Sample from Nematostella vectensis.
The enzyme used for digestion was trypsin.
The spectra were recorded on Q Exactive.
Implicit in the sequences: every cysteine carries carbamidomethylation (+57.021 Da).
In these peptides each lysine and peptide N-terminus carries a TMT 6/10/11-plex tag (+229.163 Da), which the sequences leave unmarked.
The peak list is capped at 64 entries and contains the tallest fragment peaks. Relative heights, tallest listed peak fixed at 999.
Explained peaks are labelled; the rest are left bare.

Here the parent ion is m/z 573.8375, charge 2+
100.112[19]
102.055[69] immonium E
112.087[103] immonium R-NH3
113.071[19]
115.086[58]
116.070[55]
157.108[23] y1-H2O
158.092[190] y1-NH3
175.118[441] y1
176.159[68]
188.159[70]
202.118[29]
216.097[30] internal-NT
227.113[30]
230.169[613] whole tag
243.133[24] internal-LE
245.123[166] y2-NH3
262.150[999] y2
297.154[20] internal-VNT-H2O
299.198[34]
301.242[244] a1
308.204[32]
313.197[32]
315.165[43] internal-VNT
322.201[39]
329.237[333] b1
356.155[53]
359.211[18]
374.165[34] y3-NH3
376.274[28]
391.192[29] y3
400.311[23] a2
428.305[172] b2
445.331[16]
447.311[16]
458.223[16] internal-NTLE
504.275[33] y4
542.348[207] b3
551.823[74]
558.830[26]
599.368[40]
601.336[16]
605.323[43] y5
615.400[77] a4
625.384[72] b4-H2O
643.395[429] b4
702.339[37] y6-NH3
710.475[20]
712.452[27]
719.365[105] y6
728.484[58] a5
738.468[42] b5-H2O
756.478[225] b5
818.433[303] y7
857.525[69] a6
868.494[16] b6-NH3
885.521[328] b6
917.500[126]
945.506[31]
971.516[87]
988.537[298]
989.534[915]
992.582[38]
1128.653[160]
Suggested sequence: VVNTLESR
Chance of being right: 0.99
Modified residues: only the fixed ones | Chemical formula: C46[13C]4H88N13[15N]O16 | Calculated monoisotopic mass: 1145.6607 Da | Precursor error: -0.2 ppm | Intensity explained: 69% | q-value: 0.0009 | Source protein: V-type proton ATPase subunit E (NEMVEDRAFT_v1g237075, A7SAS6) | Precursor neutral mass: 1145.660 Da